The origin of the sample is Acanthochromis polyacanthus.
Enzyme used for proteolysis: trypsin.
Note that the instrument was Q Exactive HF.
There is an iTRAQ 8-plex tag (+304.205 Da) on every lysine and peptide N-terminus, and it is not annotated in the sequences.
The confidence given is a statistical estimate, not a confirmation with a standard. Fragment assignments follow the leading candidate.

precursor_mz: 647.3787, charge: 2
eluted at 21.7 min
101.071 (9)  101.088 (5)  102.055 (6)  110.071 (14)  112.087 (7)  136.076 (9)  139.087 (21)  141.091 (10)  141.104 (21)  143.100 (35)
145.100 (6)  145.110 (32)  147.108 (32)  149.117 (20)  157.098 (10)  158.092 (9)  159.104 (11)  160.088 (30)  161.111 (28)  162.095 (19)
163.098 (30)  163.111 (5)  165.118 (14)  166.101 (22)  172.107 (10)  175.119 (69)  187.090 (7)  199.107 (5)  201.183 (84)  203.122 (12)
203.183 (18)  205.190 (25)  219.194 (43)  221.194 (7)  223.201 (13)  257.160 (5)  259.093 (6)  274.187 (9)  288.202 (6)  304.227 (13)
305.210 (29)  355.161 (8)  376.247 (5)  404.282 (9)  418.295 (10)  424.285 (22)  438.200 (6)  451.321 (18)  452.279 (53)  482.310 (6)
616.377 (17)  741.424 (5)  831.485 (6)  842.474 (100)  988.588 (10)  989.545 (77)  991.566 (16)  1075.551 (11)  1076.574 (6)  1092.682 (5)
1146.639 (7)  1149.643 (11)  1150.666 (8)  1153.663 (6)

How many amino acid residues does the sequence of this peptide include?
The peptide has 8 residues.

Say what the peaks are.
175.119: y1 +R; 274.187: y2 +V; 616.377: y5 +QTI; 842.474: y7 +PE; 452.279: b1 +F; 158.092: y1-NH3; 257.160: y2-NH3; 424.285: a1; 355.161: internal-PEQ; 101.071: imm(Q); 102.055: imm(E); 112.087: imm(R-NH3); 305.210: cleaved tag

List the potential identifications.
FPEQTIVR
Confidence: very strong, 98%

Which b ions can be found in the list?
b1.

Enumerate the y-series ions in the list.
y1, y2, y5 and y7.

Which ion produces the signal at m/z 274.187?
The ion y2 accounts for m/z 274.187: the last 2 residues (VR), charge 1+.

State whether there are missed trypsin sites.
No missed sites.